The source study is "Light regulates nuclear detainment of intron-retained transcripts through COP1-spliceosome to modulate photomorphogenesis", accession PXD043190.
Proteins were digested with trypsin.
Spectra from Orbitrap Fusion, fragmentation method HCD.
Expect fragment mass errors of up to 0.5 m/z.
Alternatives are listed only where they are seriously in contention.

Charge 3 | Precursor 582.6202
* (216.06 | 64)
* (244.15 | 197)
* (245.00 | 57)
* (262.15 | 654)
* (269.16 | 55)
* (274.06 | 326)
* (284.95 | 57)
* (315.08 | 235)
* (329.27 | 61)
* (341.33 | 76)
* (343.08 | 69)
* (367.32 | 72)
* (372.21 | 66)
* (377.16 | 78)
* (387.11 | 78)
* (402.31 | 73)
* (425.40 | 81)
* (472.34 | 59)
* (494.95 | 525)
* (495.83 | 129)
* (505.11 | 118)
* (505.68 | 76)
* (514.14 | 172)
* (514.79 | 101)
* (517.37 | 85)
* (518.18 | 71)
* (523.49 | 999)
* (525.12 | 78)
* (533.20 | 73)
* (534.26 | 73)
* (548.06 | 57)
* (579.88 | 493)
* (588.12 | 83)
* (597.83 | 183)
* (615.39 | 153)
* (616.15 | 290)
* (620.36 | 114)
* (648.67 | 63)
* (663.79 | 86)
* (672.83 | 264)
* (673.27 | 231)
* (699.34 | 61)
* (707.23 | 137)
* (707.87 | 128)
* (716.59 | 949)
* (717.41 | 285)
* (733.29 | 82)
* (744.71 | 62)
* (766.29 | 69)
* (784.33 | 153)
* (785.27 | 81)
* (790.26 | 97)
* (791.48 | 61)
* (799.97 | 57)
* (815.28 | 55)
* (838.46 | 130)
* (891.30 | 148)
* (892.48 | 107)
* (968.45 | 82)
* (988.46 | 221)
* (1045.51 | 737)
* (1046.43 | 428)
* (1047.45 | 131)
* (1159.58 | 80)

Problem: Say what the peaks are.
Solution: y2 262.15, y3 377.16, y4 505.11, y5 620.36, y6 733.29, y6(2+) 367.32, y7 790.26, y8 891.30, y9 988.46, y9(2+) 494.95, y10 1045.51, y10(2+) 523.49, y11(2+) 579.88, y12(2+) 615.39, y13(2+) 672.83, y14(2+) 716.59, b3 315.08, b6 588.12, y2-H2O 244.15, y13-H2O(2+) 663.79, y8 isotope 892.48, y10 isotope 1046.43

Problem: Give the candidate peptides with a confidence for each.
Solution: {"AGWSDAIGPTGLDKDSR": 0.99}